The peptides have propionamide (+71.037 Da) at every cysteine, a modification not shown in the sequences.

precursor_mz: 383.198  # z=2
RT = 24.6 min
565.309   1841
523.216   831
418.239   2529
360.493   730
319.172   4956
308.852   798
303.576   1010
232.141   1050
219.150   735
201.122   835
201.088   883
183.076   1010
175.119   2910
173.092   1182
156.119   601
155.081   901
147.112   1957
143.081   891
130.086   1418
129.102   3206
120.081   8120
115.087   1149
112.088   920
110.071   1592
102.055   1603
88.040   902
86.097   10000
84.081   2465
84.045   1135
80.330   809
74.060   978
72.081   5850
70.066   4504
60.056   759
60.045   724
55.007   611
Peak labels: imm. S at 60.045, imm. V at 72.081, imm. E-H2O at 84.045, a1 at 102.055, imm. R-NH3 at 112.088, imm. F at 120.081, a2 at 173.092, y1 at 175.119, b2-H2O at 183.076, b2 at 201.088, y2 at 232.141, y3 at 319.172, y4 at 418.239, y5 at 565.309
Match: EAFVSGR [99%]
Elemental formula: C33H52N10O11
Monoisotopic mass: 764.3817 Da
Share of listed intensity explained: 48%
Backbone bonds with an ion: 5 of 6
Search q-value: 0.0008

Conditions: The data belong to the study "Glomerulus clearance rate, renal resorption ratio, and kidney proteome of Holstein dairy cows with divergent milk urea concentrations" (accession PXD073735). The sample comes from Bos taurus. Kidney cortex and medulla powder was lysed, separated by SDS-PAGE, and each lane cut into 10 slices for in-gel trypsin digestion. Peptides were run on EASY-nLC 1200 C18 nanoLC with a Q Exactive HF Orbitrap; slice data merged per animal. The sample: strain: German Holstein; material: kidney cortex and medulla; medium: total mixed ration, 15% crude protein. The enzyme used for digestion was trypsin. The experiment used Q Exactive HF as its mass spectrometer.